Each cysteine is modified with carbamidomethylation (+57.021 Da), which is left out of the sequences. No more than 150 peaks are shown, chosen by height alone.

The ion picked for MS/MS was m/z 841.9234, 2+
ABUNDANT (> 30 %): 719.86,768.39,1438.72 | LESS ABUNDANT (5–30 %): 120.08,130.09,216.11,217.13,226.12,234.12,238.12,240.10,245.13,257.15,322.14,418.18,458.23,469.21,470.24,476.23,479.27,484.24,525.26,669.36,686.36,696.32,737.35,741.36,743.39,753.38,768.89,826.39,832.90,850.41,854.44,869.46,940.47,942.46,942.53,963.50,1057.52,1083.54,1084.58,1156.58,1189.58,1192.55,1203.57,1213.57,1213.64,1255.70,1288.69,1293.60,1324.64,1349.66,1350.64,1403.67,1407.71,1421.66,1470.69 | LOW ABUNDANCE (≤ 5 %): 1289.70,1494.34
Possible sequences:
  FPPQGVDAQGPLEAEK, 0.99
Modifications: none | Calculated monoisotopic mass: 1681.8312 Da | Bonds covered: 10 of 15 | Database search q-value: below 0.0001 | Measured neutral mass: 1681.832 Da
Matched peaks: 476.23 = y4+, 686.36 = y6+, 743.39 = y7+, 1057.52 = y10+, 1156.58 = y11+, 1438.72 = y14+, 719.86 = y14++, 768.39 = y15++, 245.13 = b2+, 470.24 = b4+, 741.36 = b7+, 1407.71 = b14+, 130.09 = y1-NH3+, 458.23 = y4-H2O+, 854.44 = y8-NH3+, 1324.64 = y13-NH3+, 1421.66 = y14-NH3+, 1189.58 = b12-H2O+, 217.13 = a2+, 832.90 = precursor-H2O++, 226.12 = int PQ, 120.08 = imm F, 768.89 = y15++ isotope

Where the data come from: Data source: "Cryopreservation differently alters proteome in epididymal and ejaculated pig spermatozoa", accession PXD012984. The sample originates from Sus scrofa domesticus. The sample: material: spermatozoa. Enzyme: trypsin. MS used: TripleTOF 5600.